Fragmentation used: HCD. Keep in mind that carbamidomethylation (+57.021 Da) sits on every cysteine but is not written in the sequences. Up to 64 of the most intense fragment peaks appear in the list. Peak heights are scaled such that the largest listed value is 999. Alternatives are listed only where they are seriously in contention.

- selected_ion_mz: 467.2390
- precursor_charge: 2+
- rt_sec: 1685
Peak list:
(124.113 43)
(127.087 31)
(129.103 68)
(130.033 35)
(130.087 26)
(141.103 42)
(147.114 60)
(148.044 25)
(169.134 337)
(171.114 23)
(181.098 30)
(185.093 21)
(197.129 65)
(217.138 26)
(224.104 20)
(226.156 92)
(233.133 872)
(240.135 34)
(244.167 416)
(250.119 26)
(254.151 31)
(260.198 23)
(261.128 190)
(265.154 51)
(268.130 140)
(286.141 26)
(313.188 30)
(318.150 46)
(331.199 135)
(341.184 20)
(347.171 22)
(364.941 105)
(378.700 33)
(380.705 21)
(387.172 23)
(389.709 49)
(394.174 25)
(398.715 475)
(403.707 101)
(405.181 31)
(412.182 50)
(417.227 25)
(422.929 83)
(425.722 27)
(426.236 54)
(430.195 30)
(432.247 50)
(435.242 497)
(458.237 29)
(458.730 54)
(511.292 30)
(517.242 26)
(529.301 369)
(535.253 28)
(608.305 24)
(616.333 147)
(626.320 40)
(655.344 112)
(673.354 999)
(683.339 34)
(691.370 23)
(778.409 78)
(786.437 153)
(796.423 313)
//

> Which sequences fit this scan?
M(+15.99)LGSPTSPK
Estimated confidence: confident

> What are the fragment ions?
673.354 (y7), 233.133 (a2), 435.242 (precursor-CH4SO 2+), 244.167 (y2), 529.301 (y5), 261.128 (b2), 786.437 (y8), 616.333 (y6), 268.130 (int SPT-H2O), 331.199 (y3), 655.344 (y7-H2O), 226.156 (y2-H2O), 129.103 (y1-H2O), 197.129 (b2-CH4SO), 147.114 (y1), 458.730 (precursor-NH3 2+), 265.154 (y5 2+), 432.247 (y4), 318.150 (b3), 626.320 (b7-CH4SO), 254.151 (b3-CH4SO), 405.181 (b4), 511.292 (y5-H2O), 313.188 (y3-H2O), 458.237 (precursor-H2O 2+), 130.087 (y1-NH3), 286.141 (int SPT), 171.114 (int LG), 387.172 (b4-H2O), 185.093 (int SP), 341.184 (b4-CH4SO)

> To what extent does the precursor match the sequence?
The deviation from the calculated m/z of 467.2391 is -0.3 ppm.

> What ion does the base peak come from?
The ion at m/z 673.354 is y7, corresponding to the last 7 residues (GSPTSPK), charge 1+.